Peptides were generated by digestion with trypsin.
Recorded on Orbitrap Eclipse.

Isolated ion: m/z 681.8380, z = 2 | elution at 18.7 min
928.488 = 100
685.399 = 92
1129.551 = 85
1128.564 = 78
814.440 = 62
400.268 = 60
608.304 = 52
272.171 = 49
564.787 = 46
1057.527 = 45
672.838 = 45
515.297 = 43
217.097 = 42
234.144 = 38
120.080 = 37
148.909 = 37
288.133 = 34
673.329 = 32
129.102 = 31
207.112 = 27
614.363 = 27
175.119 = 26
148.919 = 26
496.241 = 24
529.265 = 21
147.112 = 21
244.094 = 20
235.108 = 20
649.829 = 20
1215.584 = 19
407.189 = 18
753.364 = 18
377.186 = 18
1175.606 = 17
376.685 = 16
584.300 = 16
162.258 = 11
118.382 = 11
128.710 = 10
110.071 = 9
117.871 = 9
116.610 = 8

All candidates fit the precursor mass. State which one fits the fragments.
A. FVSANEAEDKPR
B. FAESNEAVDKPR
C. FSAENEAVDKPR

Pick C, FSAENEAVDKPR. Ion matches (b and y): 6 for A, 10 for B and 15 for C.

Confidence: 0.99
Explained peaks: 120.080 -> imm(F) | 175.119 -> y1 | 207.112 -> a2 | 217.097 -> b2-H2O | 235.108 -> b2 | 244.094 -> int. EN | 272.171 -> y2 | 288.133 -> b3-H2O | 400.268 -> y3 | 515.297 -> y4 | 529.265 -> y9 2+ | 564.787 -> y10 2+ | 608.304 -> y11 2+ | 614.363 -> y5 | 672.838 -> p-H2O 2+ | 673.329 -> p-NH3 2+ | 685.399 -> y6 | 814.440 -> y7 | 928.488 -> y8 | 1057.527 -> y9 | 1128.564 -> y10 | 1215.584 -> y11